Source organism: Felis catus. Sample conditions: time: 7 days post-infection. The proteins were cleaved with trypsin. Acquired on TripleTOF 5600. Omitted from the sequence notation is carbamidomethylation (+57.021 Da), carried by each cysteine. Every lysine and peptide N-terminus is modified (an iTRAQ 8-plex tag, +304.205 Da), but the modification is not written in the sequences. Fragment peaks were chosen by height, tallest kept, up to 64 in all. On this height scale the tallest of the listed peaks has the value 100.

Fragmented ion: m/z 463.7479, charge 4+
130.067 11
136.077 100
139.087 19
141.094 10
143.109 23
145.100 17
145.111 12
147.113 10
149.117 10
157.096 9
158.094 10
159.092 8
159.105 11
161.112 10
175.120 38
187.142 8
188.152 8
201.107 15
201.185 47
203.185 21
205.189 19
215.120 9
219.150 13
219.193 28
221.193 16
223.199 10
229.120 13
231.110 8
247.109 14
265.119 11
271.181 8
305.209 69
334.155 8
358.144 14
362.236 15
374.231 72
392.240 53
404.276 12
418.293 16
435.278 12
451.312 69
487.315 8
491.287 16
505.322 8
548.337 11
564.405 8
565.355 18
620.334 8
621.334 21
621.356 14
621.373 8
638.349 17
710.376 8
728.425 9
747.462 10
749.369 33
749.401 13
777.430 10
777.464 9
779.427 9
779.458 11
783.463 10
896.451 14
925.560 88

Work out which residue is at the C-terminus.
The residue is lysine (K).

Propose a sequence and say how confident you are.
SPMEFVEYNK (almost certain)

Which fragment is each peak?
451.312 [y1], 565.355 [y2], 728.425 [y3], 392.240 [b1], 620.334 [b3], 749.369 [b4], 896.451 [b5], 548.337 [y2-NH3], 136.077 [imm. Y], 305.209 [cleaved tag]

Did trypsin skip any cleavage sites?
Zero missed sites.